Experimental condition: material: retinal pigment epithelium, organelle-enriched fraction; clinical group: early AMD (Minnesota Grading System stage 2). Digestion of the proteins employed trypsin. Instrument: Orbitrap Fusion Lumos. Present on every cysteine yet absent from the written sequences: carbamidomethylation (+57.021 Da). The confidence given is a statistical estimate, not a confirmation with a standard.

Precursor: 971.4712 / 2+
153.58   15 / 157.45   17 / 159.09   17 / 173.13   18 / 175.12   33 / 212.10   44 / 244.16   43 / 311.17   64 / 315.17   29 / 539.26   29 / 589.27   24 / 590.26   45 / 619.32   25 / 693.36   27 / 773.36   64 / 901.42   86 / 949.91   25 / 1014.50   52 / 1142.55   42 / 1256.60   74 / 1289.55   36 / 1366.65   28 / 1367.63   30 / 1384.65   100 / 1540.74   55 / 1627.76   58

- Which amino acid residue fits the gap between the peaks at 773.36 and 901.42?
  That is a gap of 128.06, so it matches glutamine (Q) (residue mass 128.06).

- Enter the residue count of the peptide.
  Its length is 17 residues.

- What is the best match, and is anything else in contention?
  NSLSGVQNQLQSFNSYR
ID confidence: 0.99

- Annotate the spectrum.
  175.12 y1
315.17 b3
539.26 y4
773.36 y6
901.42 y7
1014.50 y8
1142.55 y9
1256.60 b12
1366.65 y11-H2O
1367.63 y11-NH3
1384.65 y11
1540.74 y13
1627.76 y14

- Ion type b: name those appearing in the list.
  b3 and b12.

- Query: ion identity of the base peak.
  The peak at m/z 1384.65 is the ion y11, which here means the last 11 residues (QNQLQSFNSYR), charge 1+.

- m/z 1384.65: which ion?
  At m/z 1384.65 the ion is y11, which denotes the last 11 residues (QNQLQSFNSYR), charge 1+.